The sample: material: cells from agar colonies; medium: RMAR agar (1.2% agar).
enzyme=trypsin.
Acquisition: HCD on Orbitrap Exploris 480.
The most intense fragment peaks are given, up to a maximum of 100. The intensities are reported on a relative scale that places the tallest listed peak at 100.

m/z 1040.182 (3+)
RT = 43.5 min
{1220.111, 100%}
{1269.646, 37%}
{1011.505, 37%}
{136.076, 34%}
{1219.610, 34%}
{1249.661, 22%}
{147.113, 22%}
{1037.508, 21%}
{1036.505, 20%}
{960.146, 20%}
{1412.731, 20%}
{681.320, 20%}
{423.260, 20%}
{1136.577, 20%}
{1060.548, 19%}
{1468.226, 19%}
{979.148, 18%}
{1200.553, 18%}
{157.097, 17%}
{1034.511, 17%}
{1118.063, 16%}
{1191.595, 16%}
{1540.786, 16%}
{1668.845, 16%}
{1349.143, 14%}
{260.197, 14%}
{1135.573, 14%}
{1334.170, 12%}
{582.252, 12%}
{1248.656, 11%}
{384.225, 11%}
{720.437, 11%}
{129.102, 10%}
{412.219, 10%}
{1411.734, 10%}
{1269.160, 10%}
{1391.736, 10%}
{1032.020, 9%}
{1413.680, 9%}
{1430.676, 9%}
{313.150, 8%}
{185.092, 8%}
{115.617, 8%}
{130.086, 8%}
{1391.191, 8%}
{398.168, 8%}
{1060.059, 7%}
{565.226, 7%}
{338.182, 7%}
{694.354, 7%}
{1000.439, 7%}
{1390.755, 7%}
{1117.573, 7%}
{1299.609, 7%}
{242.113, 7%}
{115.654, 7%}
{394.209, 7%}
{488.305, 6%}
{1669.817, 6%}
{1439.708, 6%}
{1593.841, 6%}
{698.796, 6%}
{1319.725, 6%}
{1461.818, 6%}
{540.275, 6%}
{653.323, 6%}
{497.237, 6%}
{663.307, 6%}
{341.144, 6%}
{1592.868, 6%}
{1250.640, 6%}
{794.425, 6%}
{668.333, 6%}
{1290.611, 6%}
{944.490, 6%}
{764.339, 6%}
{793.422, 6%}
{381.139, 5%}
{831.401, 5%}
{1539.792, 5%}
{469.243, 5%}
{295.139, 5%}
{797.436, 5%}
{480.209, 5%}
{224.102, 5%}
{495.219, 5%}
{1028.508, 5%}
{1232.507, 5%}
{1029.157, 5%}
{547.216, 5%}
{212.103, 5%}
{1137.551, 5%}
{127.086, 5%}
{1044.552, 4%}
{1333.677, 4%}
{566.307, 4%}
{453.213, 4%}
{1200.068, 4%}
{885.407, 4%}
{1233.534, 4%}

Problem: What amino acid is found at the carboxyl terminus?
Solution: Lysine (K).

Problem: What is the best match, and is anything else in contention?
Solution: SPGPNEVGFDYSYIMAATQDRVPTVYIK
ID confidence: confident, 99%

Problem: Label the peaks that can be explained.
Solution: y1 147.11 | y2 260.20 | y3 423.26 | y6 720.44 | y8(2+) 488.31 | y11 1319.73 | y12 1390.76 | y13 1461.82 | y14 1592.87 | y18(2+) 1060.06 | y19(2+) 1117.57 | y21(2+) 1219.61 | y22(2+) 1269.16 | y23(2+) 1333.68 | b2 185.09 | b3 242.11 | b5 453.21 | b6 582.25 | b7 681.32 | b9 885.41 | b10 1000.44 | b22(2+) 1200.07 | y1-H2O 129.10 | y1-NH3 130.09 | y25-NH3(2+) 1430.68 | b3-H2O 224.10 | b6-NH3 565.23 | b7-H2O 663.31 | b12-H2O 1232.51 | b24-NH3(2+) 1290.61 | a2 157.10 | a7 653.32 | parent-NH3(3+) 1034.51 | int PNE 341.14 | int GPNE 398.17 | int PGPNE 495.22 | int PNEVG 497.24 | immonium Y 136.08 | y23(2+)+i 1334.17

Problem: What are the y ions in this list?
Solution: y1, y2, y3, y6, y8, y11, y12, y13, y14, y18, y19, y21, y22 and y23.

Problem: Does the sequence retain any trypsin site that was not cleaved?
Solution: 1 (after R21).